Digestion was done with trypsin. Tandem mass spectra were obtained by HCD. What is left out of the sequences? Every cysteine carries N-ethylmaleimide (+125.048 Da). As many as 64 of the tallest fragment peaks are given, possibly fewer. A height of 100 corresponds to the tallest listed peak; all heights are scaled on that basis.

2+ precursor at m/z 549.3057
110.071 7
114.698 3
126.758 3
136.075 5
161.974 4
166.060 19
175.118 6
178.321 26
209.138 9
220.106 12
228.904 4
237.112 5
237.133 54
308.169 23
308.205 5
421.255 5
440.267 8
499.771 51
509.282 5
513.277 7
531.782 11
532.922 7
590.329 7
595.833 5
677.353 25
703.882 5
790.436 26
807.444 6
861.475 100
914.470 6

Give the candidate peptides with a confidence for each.
VHALSSSQIR (prob. 0.99)

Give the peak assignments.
{"imm(H)": 110.071, "y1": 175.118, "a2": 209.138, "b2": 237.133, "b3": 308.169, "b4": 421.255, "y9^2": 499.771, "y6": 677.353, "y7": 790.436, "y8": 861.475}

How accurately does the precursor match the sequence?
Compared with the calculated m/z (549.3067), the error amounts to -1.9 ppm.

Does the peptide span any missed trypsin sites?
No missed cleavages.

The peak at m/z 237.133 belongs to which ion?
The peak at m/z 237.133 is the ion b2, which here means the first 2 residues (VH), charge 1+.

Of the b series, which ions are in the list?
b2, b3 and b4.